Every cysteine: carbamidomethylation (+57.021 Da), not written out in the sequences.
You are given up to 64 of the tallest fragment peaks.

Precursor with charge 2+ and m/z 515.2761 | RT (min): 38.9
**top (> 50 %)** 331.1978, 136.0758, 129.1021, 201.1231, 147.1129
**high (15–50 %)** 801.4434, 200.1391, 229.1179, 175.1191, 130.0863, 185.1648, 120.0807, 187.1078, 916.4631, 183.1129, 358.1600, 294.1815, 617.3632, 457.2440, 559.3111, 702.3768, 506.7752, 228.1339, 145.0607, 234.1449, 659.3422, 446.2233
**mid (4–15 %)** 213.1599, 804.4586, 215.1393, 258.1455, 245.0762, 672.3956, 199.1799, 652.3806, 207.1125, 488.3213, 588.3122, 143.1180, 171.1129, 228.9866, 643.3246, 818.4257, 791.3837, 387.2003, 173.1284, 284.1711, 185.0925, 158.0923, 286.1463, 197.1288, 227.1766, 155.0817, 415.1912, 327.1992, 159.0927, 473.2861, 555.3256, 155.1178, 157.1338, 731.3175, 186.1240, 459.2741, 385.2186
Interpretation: unidentified
Neutral mass: 1028.538 Da

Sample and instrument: Recorded for this sample: organism: Metallosphaera javensis and Candidatus Micrarchaeota ARM-1; material: whole cells; treatment: co-culture with symbiont ARM-1. The sample was digested using trypsin. Tandem mass spectra were obtained on Orbitrap Exploris 480 by means of HCD fragmentation.